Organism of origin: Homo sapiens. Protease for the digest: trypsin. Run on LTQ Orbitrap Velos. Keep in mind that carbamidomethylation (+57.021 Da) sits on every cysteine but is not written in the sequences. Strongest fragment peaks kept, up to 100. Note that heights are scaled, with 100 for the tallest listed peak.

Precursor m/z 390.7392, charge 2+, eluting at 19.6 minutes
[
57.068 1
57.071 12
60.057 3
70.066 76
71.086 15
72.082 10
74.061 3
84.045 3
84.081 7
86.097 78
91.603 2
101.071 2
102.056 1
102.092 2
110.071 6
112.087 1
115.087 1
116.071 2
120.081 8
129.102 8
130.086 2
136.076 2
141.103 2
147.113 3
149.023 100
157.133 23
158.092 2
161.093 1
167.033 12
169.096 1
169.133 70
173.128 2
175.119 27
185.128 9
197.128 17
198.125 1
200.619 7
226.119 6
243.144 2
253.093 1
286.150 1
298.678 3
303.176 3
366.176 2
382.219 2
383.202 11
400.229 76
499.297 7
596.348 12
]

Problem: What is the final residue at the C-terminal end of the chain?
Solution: Residue: arginine (R).

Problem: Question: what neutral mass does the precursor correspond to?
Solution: First m/z − 1.00728, then × 2: 779.464 Da.

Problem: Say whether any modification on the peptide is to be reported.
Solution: Modifications to report: none.

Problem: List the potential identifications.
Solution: {"LAPVPQR": "very high"}

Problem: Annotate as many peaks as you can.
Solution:
mz,ion
70.07,immonium P
72.08,immonium V
84.05,immonium Q-NH3
86.10,immonium L/I
101.07,immonium Q
112.09,immonium R-NH3
141.10,internal AP-CO
157.13,a_2
158.09,y_1-NH3
169.10,internal AP
169.13,internal PV-CO
175.12,y_1
185.13,b_2
197.13,internal PV
226.12,internal PQ
286.15,y_2-NH3
298.68,y_5(2+)
303.18,y_2
382.22,y_3-H2O
383.20,y_3-NH3
400.23,y_3
499.30,y_4
596.35,y_5

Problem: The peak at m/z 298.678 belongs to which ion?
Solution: m/z 298.678: y_5(2+), the last 5 residues (PVPQR), charge 2+.

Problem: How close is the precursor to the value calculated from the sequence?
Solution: The m/z calculates to 390.7400, so the error is -2.0 ppm.

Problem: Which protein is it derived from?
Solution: Laminin subunit beta-3 (LAMB3, Q13751), residues 224 to 230.

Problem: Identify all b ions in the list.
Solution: b2.